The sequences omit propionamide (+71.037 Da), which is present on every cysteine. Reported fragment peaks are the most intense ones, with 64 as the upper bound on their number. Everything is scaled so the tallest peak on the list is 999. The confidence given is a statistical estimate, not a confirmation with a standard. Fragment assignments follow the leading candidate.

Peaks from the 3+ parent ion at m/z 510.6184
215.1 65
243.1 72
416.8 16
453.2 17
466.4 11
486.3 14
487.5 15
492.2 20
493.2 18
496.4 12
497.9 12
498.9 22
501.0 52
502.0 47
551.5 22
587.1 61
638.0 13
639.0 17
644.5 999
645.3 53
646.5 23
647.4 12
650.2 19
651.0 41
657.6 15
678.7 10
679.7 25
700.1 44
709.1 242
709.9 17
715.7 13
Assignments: y10^2 = 551.5, y11^2 +A = 587.1, y12^2 +D = 644.5, y13^2 +E = 709.1, b2 +LE = 243.1, y13-H2O^2 = 700.1
Best candidate: LEDAVAVSKEELVK (confidence 99%)
Modifications: none
Theoretical neutral mass: 1528.8348 Da
Precursor error: -1.0 ppm
Intensity explained: 71%
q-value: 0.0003
Protein match: Phosphoenolpyruvate-protein phosphotransferase (ptsI, Q183J1)
Location: 42-55
Precursor neutral mass: 1528.833 Da

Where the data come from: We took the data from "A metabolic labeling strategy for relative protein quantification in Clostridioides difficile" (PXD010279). The sample comes from Clostridioides difficile 630. Sample details: strain: 630Δerm; material: cells; extract: cytosolic protein fraction; medium: brain heart infusion (BHI) complex medium; time: late exponential phase; internal standard: 15N-labelled cells grown on 15N-CDCM. The digest was prepared with trypsin. Precursors were fragmented using CID; instrument: LTQ Orbitrap Velos. The fragment scans are low resolution (about ±0.5 m/z).